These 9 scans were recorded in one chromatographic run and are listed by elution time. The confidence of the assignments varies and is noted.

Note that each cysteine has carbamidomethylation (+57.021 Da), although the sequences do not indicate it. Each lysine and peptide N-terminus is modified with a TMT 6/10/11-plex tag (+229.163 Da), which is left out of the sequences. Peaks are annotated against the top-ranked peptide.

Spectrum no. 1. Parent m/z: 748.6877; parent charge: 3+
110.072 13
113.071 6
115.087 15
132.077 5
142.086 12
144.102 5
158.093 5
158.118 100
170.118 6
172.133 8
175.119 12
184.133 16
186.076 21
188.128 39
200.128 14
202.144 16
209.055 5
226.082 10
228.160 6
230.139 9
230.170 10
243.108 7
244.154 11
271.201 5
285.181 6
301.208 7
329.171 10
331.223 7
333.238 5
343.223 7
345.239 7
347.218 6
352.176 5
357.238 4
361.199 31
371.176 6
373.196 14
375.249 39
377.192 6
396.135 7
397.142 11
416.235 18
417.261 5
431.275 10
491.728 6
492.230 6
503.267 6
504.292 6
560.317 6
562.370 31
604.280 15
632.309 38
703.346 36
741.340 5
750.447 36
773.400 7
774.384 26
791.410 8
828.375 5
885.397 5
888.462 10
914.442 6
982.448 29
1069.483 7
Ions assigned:
immonium H 110.072
y1-NH3+ 158.093
y1+ 175.119
cleaved tag 230.170
b1+ 301.208
y2+ 361.199
y6++ 371.176
b2+ 416.235
y9++ 491.728
y9++ iso1 492.230
b3+ 503.267
y5+ 604.280
b4+ 632.309
b5+ 703.346
y6+ 741.340
b6+ 774.384
y7+ 828.375
y8+ 885.397
y9+ 982.448
y10+ 1069.483
Ranking:
1. ADSEAARN(deam)QSPGSHGGEWR via the M+2 peak, 0.55
2. ADSEAARNQ(deam)SPGSHGGEWR via the M+2 peak, 0.30

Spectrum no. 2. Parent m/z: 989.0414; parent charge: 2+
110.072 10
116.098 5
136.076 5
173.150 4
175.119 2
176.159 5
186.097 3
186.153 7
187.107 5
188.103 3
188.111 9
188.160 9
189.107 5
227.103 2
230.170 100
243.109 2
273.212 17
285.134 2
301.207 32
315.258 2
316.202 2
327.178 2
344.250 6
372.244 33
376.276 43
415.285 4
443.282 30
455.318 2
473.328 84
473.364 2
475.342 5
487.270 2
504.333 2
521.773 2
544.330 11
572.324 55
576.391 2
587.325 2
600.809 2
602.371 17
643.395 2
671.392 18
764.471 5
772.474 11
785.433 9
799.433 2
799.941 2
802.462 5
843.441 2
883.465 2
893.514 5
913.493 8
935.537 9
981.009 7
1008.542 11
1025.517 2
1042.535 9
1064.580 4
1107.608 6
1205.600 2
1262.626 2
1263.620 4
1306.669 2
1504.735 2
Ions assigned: nothing assigned
Ranking: no reliable match

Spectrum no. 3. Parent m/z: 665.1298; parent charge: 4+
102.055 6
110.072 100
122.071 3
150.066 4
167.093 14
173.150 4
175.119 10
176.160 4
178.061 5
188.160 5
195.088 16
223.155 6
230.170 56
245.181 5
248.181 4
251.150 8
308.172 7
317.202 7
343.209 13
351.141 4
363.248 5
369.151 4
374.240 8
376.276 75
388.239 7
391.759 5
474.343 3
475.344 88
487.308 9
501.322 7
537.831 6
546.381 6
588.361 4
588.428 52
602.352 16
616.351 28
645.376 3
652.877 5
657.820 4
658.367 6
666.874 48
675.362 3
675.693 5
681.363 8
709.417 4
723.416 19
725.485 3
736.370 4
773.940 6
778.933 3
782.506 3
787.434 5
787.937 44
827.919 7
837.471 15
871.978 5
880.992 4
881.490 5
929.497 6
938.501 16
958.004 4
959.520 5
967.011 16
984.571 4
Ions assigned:
immonium E 102.055
immonium H 110.072
int. GH-CO 167.093
int. GH 195.088
int. HL-CO 223.155
cleaved tag 230.170
int. HL 251.150
int. GHL 308.172
b1+ 317.202
y4++ 363.248
y1+ 376.276
b2+ 388.239
y5++ 391.759
y2+ 475.344
b5++ 487.308
b3+ 501.322
b6++ 537.831
y3+ 588.428
b7++ 602.352
b4+ 616.351
b8-NH3++ 658.367
b8++ 666.874
b9++ 723.416
y4+ 725.485
b10-H2O++ 778.933
y5+ 782.506
b10++ 787.937
b11++ 837.471
b12-H2O++ 871.978
b12++ 880.992
b12++ iso1 881.490
b13-H2O++ 929.497
b13++ 938.501
b14-H2O++ 958.004
b14++ 967.011
y7+ 984.571
Ranking:
1. SALDKTEELEVSN(deam)GHLVK, 0.98
Modifications: deamidation on N13

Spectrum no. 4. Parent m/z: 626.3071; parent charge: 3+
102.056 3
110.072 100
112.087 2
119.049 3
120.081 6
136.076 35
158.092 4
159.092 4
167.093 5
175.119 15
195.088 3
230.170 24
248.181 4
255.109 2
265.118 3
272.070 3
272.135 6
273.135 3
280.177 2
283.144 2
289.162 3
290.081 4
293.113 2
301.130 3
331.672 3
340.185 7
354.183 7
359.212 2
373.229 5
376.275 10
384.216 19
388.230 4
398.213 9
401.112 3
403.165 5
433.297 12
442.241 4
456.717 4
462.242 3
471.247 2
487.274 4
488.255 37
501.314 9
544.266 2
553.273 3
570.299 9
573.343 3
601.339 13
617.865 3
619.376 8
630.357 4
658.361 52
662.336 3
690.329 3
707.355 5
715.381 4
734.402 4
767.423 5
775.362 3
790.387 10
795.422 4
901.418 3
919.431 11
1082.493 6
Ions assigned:
immonium E 102.056
immonium H 110.072
immonium R-NH3 112.087
immonium Y 136.076
y1-NH3+ 158.092
int. GH-CO 167.093
y1+ 175.119
int. GH 195.088
cleaved tag 230.170
int. YE-CO 265.118
int. EC-H2O 272.070
y2-NH3+ 272.135
int. HY-CO 273.135
y2+ 289.162
int. EC 290.081
int. YE 293.113
int. HY 301.130
b1+ 373.229
y3+ 388.230
b5++ 398.213
int. CEL 403.165
b2+ 488.255
y4+ 501.314
b7++ 544.266
a3+ 573.343
b3+ 601.339
y5+ 630.357
b4+ 658.361
a5+ 767.423
y6+ 790.387
b5+ 795.422
y7-H2O+ 901.418
y7+ 919.431
y8+ 1082.493
Ranking:
1. E(me)DLGHYECELVNR, 0.80
2. ED(me)LGHYECELVNR, 0.10

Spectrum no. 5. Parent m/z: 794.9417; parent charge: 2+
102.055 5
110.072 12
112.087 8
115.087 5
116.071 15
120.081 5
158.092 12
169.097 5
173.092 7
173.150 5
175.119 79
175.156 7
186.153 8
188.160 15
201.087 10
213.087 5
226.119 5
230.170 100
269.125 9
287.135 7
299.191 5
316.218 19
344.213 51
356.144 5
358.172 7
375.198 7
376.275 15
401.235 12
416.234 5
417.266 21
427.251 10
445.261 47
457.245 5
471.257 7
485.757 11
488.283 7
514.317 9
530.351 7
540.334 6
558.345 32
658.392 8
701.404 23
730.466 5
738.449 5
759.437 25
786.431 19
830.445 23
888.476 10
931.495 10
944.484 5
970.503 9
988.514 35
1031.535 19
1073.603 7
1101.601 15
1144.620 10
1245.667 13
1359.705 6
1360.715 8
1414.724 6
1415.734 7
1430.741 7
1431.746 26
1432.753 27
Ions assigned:
immonium E 102.055
immonium R-NH3 112.087
y1-NH3+ 158.092
int. AE-CO 173.092
y1+ 175.119
int. AE 201.087
cleaved tag 230.170
y2-NH3+ 287.135
a1+ 316.218
b1+ 344.213
y3-NH3+ 358.172
y3+ 375.198
a2+ 417.266
b2-H2O+ 427.251
b2+ 445.261
y4-NH3+ 471.257
y4+ 488.283
a3+ 530.351
b3-H2O+ 540.334
b3+ 558.345
y6+ 658.392
b4+ 701.404
y7+ 759.437
p-NH3++ 786.431
b5+ 830.445
y8+ 888.476
b6+ 931.495
b7-H2O+ 970.503
b7+ 988.514
y9+ 1031.535
a8+ 1073.603
b8+ 1101.601
y10+ 1144.620
y11+ 1245.667
Ranking:
1. NTIE(me)ETGILAER, 0.90
Modifications: methylation on E4

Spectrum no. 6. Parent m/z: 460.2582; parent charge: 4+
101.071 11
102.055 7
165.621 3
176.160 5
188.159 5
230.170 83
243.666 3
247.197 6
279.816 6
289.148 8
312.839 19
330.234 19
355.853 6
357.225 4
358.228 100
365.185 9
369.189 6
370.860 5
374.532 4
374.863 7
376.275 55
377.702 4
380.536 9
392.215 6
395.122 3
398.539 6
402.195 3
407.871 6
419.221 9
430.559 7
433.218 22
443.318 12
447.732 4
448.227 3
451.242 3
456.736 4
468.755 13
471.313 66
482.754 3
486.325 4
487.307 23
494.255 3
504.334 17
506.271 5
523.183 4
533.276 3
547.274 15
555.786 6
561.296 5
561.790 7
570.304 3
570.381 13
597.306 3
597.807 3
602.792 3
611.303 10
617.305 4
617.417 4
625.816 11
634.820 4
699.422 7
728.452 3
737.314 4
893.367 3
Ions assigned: nothing assigned
Ranking: unknown

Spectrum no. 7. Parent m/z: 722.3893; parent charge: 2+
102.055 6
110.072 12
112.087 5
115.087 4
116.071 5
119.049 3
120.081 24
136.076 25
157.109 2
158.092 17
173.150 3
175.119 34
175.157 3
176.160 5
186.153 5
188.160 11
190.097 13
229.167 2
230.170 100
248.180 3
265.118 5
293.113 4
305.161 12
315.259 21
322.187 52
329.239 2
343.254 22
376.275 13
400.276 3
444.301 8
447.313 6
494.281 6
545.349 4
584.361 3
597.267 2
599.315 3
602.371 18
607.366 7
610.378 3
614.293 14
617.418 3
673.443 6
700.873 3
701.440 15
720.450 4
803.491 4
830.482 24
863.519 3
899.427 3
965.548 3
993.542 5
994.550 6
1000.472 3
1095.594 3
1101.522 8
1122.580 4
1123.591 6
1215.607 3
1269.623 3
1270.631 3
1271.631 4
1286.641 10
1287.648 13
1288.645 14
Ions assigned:
immonium E 102.055
immonium R-NH3 112.087
immonium F 120.081
immonium Y 136.076
y1-H2O+ 157.109
y1-NH3+ 158.092
y1+ 175.119
cleaved tag 230.170
int. EY-CO 265.118
int. EY 293.113
y2-NH3+ 305.161
a1+ 315.259
y2+ 322.187
b1+ 343.254
b2+ 444.301
b3+ 545.349
b4-H2O+ 584.361
y4-NH3+ 597.267
b4+ 602.371
y4+ 614.293
a5+ 673.443
b5+ 701.440
b6+ 830.482
y7+ 899.427
a7+ 965.548
b7+ 993.542
b7+ iso1 994.550
y8+ 1000.472
y9+ 1101.522
b8+ 1122.580
Ranking:
1. LTTGVEYQ(deam)FR, 0.99
Modifications: deamidation on Q8

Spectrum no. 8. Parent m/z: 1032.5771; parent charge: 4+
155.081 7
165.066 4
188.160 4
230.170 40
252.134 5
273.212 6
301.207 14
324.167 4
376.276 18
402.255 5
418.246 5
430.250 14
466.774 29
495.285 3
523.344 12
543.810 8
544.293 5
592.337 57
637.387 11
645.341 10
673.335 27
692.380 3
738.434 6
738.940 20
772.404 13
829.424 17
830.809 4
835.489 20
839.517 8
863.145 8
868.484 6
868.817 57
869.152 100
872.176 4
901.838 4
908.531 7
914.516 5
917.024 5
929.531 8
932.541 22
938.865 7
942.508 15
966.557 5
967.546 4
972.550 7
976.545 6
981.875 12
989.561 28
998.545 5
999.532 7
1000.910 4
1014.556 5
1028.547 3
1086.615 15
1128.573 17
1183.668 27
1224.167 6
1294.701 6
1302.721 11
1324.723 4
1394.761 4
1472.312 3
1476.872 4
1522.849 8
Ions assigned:
int. PG 155.081
cleaved tag 230.170
int. PPG 252.134
a1+ 273.212
b1+ 301.207
y1+ 376.276
a2+ 402.255
y5++ 418.246
b2+ 430.250
y6++ 466.774
y7++ 495.285
y2+ 523.344
y8++ 543.810
b3+ 544.293
y9++ 592.337
y3+ 637.387
a4+ 645.341
b4+ 673.335
y4+ 738.434
b5+ 772.404
b6+ 829.424
y5+ 835.489
int. PVVAKD 839.517
b21+++ 868.817
b21+++ iso1 869.152
a7+ 914.516
y6+ 932.541
b23+++ 938.865
b7+ 942.508
b24+++ 981.875
y7+ 989.561
b8+ 999.532
y8+ 1086.615
b9+ 1128.573
y9+ 1183.668
y10-H2O+ 1294.701
b21++ 1302.721
b24++ 1472.312
y12+ 1522.849
Ranking:
1. AENEVGIGEPSLPSRPVVAKDPIEPPGPPTNFK via the M+1 peak, 0.99
Modifications: only the fixed ones

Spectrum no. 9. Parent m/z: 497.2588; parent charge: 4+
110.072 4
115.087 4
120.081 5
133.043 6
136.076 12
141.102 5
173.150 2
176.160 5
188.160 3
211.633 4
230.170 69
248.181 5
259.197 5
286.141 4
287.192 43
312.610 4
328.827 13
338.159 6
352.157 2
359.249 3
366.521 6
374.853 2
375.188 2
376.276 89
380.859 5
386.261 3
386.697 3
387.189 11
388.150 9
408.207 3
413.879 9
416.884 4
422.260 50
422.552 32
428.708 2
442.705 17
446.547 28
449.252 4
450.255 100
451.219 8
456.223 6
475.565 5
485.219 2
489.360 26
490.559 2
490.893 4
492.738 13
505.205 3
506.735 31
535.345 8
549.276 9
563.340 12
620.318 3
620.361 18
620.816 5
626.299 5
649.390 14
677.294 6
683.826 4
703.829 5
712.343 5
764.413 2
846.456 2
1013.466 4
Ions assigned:
immonium C(cam) 133.043
immonium Y 136.076
cleaved tag 230.170
a1+ 259.197
b1+ 287.192
y1-NH3+ 359.249
y1+ 376.276
a2+ 422.260
b2+ 450.255
y2+ 489.360
a3+ 535.345
b3+ 563.340
b4+ 620.361
y8-H2O++ 626.299
y3+ 649.390
y9++ 683.826
y10-NH3++ 703.829
y10++ 712.343
y4+ 764.413
Ranking:
1. GYLGPEQLPDCLK, carrying a calcium ion in place of two protons (+37.947 Da) at an undetermined site, 0.90

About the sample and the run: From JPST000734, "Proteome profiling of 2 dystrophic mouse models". The sample comes from Mus musculus. Sample details: strain: C57BL/6 background; material: tibialis anterior muscle; health: mixed: healthy and Duchenne muscular dystrophy models; multiplexed genotypes: wild type, mdx, mdx52 (3 mice each); fraction: IEF fraction 53. Digestion was done with trypsin. Instrument: Q Exactive, HCD.